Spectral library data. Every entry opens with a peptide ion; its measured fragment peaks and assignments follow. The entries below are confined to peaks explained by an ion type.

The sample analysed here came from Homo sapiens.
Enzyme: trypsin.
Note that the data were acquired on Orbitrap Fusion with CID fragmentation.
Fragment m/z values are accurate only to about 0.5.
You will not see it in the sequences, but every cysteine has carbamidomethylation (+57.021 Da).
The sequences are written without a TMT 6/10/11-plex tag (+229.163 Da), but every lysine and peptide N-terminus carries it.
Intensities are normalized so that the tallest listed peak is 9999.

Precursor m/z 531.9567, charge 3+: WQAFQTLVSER
391.18:1729 <y3>
490.20:6420 <y4>
496.30:4321 <b6²⁺>
543.86:9999 <b7-H2O²⁺>
552.74:6498 <b7²⁺>
602.44:5827 <b8²⁺>
615.28:2205 <b3>
704.38:2331 <y6>
710.42:1081 <b10²⁺>
762.29:1067 <b4>
832.35:885 <y7>
Estimated confidence: near certain

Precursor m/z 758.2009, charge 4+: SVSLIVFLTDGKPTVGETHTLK
376.23:3415 <y1>
414.84:3388 <y5²⁺ or b6²⁺>
488.44:2627 <b7²⁺>
489.34:5170 <y2>
576.21:9999 <y12³⁺>
590.36:6767 <y3>
616.38:2240 <b4>
656.49:3166 <y10²⁺>
727.36:2954 <y4>
729.40:5781 <b5>
734.82:2250 <y16³⁺>
814.36:4455 <b19³⁺>
828.49:5917 <y5 or b6>
847.99:6640 <b20³⁺>
860.19:7646 <b12²⁺>
863.74:3632 <y12²⁺>
885.73:2015 <b21³⁺>
921.17:3488 <y13²⁺>
962.60:2363 <y14-H2O²⁺>
971.69:7616 <y14²⁺>
1028.20:3134 <y15²⁺>
1101.75:9960 <y16²⁺ or b17²⁺>
1152.37:5146 <b18²⁺>
1304.68:3794 <b10>
1305.64:2732 <b10+i>
Estimated confidence: near certain

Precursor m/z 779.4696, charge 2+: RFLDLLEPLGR
386.15:694 <b1>
442.26:3791 <y4>
692.35:721 <b10²⁺>
744.38:1640 <b4-NH3>
761.42:9999 <b4>
762.59:1295 <b4+i>
770.67:5458 <precursor-H2O²⁺>
797.40:9154 <y7>
987.43:940 <b6>
1116.58:4892 <b7>
1172.62:1109 <y10>
1383.70:678 <b10>
Estimated confidence: near certain

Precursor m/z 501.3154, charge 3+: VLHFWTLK
290.28:2243 <b3²⁺>
363.89:3603 <b4²⁺>
376.21:3598 <y1>
377.28:844 <y1+i>
424.29:751 <b2-H2O>
442.39:1022 <b2>
457.00:5405 <b5²⁺>
462.33:1019 <y5²⁺>
489.33:3972 <y2>
490.30:1327 <y2+i>
495.61:9999 <precursor-H2O³⁺>
507.71:2939 <b6²⁺>
564.07:1263 <b7²⁺>
579.37:3552 <b3>
590.36:4638 <y3>
726.40:1192 <b4>
776.39:2201 <y4>
Estimated confidence: near certain